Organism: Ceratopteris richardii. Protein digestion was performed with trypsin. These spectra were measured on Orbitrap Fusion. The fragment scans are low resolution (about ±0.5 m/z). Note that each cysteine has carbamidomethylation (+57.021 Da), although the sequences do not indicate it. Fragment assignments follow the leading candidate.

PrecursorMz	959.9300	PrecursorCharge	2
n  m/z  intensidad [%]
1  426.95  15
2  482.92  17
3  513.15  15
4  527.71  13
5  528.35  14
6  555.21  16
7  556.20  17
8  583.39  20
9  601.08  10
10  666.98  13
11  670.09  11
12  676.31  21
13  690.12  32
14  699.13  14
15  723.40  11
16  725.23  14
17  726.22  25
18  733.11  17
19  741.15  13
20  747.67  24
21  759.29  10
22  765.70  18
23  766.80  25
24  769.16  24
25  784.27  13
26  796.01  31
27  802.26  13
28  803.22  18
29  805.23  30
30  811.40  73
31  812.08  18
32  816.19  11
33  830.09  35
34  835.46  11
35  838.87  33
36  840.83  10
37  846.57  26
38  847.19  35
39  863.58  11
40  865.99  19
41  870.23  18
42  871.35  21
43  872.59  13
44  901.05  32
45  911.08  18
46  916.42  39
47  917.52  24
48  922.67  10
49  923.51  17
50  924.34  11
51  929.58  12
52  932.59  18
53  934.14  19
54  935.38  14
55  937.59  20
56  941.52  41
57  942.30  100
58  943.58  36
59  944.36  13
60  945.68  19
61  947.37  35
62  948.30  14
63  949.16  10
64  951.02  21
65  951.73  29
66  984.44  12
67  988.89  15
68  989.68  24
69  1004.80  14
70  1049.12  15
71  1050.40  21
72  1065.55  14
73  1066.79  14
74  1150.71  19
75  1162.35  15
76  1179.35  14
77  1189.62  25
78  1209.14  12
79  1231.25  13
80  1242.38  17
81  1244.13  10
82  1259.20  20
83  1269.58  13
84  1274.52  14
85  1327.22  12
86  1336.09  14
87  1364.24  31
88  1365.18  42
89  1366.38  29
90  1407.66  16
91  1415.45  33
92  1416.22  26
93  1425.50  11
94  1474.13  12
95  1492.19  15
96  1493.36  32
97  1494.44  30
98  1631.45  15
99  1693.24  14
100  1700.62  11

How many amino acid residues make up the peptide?
Peptide length = 18 residues.

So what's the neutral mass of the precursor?
1917.845 Da, where the mass equals 2 times (m/z − 1.00728).

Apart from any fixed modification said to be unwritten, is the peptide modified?
No, none to report.

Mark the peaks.
- b4, 426.95
- b6, 555.21
- y6, 690.12
- b8, 741.15
- y7, 805.23
- y15 2+, 811.40
- y16 2+, 847.19
- b9, 870.23
- y8, 934.14
- precursor-H2O 2+, 951.02
- y9, 1049.12
- y12, 1364.24
- b14, 1415.45
- b16, 1631.45

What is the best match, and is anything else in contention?
LIAEGAGEEDEDADSELR
Match confidence: 99%